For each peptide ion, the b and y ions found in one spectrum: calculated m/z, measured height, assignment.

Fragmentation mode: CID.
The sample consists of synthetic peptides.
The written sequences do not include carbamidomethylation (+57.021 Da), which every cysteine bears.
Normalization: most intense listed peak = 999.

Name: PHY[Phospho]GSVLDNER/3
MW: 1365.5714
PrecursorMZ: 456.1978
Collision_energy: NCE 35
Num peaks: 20
175.1190 10 y1+
235.1190 20 b2+
267.1194 50 y4++
304.1616 30 y2+
311.6047 30 b5++
323.6614 559 y5++
361.1389 260 b6++
373.1956 50 y6++
416.7116 10 y7++
418.2045 819 y3+
475.1944 230 b8++
532.2159 40 b9++
533.2314 999 y4+
535.1701 20 b4+
566.7372 30 y9++
596.7372 20 b10++
622.2021 90 b5+
646.3155 420 y5+
721.2705 629 b6+
834.3546 30 b7+

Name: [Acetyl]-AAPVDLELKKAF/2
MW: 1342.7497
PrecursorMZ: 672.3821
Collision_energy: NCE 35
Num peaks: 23
237.1234 30 y2+
282.1448 30 b3+
365.2183 130 y3+
381.2133 20 b4+
424.7657 70 y7++
482.2791 50 y8++
493.3133 100 y4+
496.2402 70 b5+
531.8134 20 y9++
554.3240 150 b10++
580.3397 999 y10++
589.8426 100 b11++
606.3973 160 y5+
609.3243 70 b6+
615.8583 410 y11++
735.4399 90 y6+
738.3668 110 b7+
848.5240 210 y7+
851.4509 40 b8+
963.5510 140 y8+
1062.6194 50 y9+
1107.6409 90 b10+
1159.6721 80 y10+

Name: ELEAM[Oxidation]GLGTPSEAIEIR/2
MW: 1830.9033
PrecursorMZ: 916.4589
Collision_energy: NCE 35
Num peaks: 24
288.2030 120 y2+
372.1765 20 b3+
417.2456 190 y3+
530.3297 80 y4+
590.2490 80 b5+
601.3668 290 y5+
647.2705 50 b6+
695.3558 60 y13++
730.4094 140 y6+
760.3546 340 b7+
795.3956 80 y15++
817.3760 140 b8+
1015.4765 260 b10+
1072.5634 999 y10+
1102.5085 10 b11+
1185.6473 90 y11+
1231.5511 30 b12+
1242.6688 280 y12+
1302.5883 30 b13+
1389.7042 60 y13+
1415.6722 120 b14+
1460.7413 40 y14+
1544.7148 50 b15+
1657.7990 60 b16+

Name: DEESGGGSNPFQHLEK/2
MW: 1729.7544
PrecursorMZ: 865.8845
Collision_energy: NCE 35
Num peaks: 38
245.0768 20 b2+
276.1554 40 y2+
374.1194 60 b3+
389.2395 140 y3+
461.1514 30 b4+
506.7642 20 y8++
518.1729 30 b5+
526.2984 380 y4+
550.2802 10 y9++
575.1943 60 b6+
578.7909 30 y10++
607.3016 50 y11++
632.2158 40 b7+
635.8124 280 y12++
654.3569 140 y5+
671.7684 60 b13++
679.3284 629 y13++
719.2479 100 b8+
728.3104 30 b14++
743.8497 400 y14++
792.8317 40 b15++
801.4254 110 y6+
808.3710 719 y15++
833.2908 190 b9+
898.4781 999 y7+
930.3436 20 b10+
1012.5211 280 y8+
1077.4120 50 b11+
1099.5531 160 y9+
1156.5746 180 y10+
1205.4706 80 b12+
1213.5961 180 y11+
1270.6174 200 y12+
1342.5294 130 b13+
1357.6495 130 y13+
1455.6135 160 b14+
1486.6921 20 y14+
1584.6561 160 b15+

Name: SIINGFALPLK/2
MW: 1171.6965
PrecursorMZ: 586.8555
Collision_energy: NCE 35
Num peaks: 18
201.1234 180 b2+
260.1969 20 y2+
314.2074 110 b3+
357.2496 999 y3+
428.2504 80 b4+
470.3337 390 y4+
485.2718 50 b5+
486.7975 559 y9++
541.3708 230 y5+
543.3395 20 y10++
632.3402 50 b6+
688.4392 130 y6+
703.3774 150 b7+
745.4607 350 y7+
816.4614 360 b8+
859.5036 519 y8+
972.5877 509 y9+
1026.5983 70 b10+

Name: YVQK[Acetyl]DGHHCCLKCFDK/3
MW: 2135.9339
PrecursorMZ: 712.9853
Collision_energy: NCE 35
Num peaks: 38
262.1397 30 y2+
263.1390 110 b2+
285.1230 20 y4++
338.6687 220 b5++
367.1794 30 b6++
391.1976 70 b3+
405.7126 10 y6++
409.2082 50 y3+
435.7089 20 b7++
485.7279 20 y7++
504.2383 20 b8++
561.3031 70 b4+
565.7432 180 y8++
569.2388 140 y4+
584.2537 40 b9++
634.2726 210 y9++
664.2690 140 b10++
676.3301 160 b5+
697.3338 80 y5+
720.8110 10 b11++
731.3129 320 y11++
733.3515 10 b6+
784.8585 110 b12++
788.8263 390 y12++
810.4178 70 y6+
864.8738 360 b13++
870.4105 100 b7+
873.8791 779 y13++
937.9084 999 y14++
938.4080 100 b14++
970.4485 40 y7+
987.4426 200 y15++
995.9215 599 b15++
1007.4694 70 b8+
1130.4791 80 y8+
1167.5000 10 b9+
1267.5381 40 y9+
1461.6184 20 y11+

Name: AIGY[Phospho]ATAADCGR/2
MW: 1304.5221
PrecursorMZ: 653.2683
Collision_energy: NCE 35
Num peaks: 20
232.1404 90 y2+
242.1499 30 b3+
325.1398 10 y6++
392.1711 480 y3+
485.1796 240 b4+
507.1980 999 y4+
532.6970 50 y9++
556.2167 240 b5+
561.2077 769 y10++
578.2351 809 y5+
617.7498 160 y11++
728.3015 350 b7+
750.3199 400 y7+
799.3386 509 b8+
821.3571 400 y8+
914.3655 120 b9+
1064.3867 80 y9+
1074.3962 140 b10+
1121.4082 350 y10+
1131.4176 50 b11+

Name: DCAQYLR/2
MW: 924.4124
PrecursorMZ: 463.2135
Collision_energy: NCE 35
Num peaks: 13
175.1190 160 y1+
276.0649 380 b2+
288.2030 170 y2+
290.1661 10 y4++
347.1020 150 b3+
405.7000 150 y6++
451.2664 589 y3+
475.1606 100 b4+
579.3250 480 y4+
638.2239 80 b5+
650.3621 999 y5+
751.3079 140 b6+
810.3927 30 y6+

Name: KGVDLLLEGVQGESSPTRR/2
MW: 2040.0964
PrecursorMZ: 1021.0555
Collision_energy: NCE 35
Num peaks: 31
400.2191 30 b4+
513.3031 30 b5+
529.3205 40 y4+
587.3022 60 y11++
616.3525 10 y5+
626.3872 40 b6+
703.3846 80 y6+
708.3655 20 y13++
739.4713 40 b7+
756.8989 20 b15++
764.9075 20 y14++
821.4496 999 y15++
832.4272 10 y7+
868.5139 170 b8+
878.9630 50 y16++
889.4486 40 y8+
925.5353 60 b9+
928.4973 40 y17++
933.9996 20 b18++
957.0080 130 y18++
1024.6038 10 b10+
1116.5756 10 y10+
1152.6624 40 b11+
1173.5970 180 y11+
1209.6837 10 b12+
1302.6396 20 y12+
1338.7263 110 b13+
1415.7238 20 y13+
1425.7584 30 b14+
1512.7904 40 b15+
1866.9919 80 b18+

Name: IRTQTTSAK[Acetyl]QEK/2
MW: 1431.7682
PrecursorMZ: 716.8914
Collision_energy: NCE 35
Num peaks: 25
270.1924 70 b2+
276.1554 80 y2+
351.2007 10 b6++
371.2401 30 b3+
404.2140 80 y3+
499.2987 120 b4+
515.2880 40 b9++
574.3195 240 y4+
579.3173 40 b10++
582.2988 40 y10++
600.3464 110 b5+
643.8386 100 b11++
645.3566 150 y5+
660.3493 70 y11++
701.3940 230 b6+
732.3887 180 y6+
788.4261 180 b7+
833.4363 190 y7+
859.4632 509 b8+
934.4840 180 y8+
1029.5687 999 b9+
1062.5426 50 y9+
1157.6273 579 b10+
1163.5902 300 y10+
1286.6699 579 b11+

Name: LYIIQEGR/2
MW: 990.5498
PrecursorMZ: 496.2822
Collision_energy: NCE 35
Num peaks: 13
232.1404 40 y2+
277.1547 519 b2+
358.2085 80 y6++
361.1830 120 y3+
390.2387 290 b3+
439.7402 30 y7++
489.2416 250 y4+
503.3228 30 b4+
602.3256 579 y5+
631.3813 50 b5+
715.4097 999 y6+
760.4240 40 b6+
878.4730 30 y7+

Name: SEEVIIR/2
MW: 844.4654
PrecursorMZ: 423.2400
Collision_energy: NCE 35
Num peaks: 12
175.1190 90 y1+
217.0819 480 b2+
288.2030 140 y2+
315.2027 20 y5++
346.1245 220 b3+
379.7240 20 y6++
401.2871 430 y3+
445.1929 180 b4+
500.3555 300 y4+
558.2770 80 b5+
629.3981 999 y5+
671.3610 40 b6+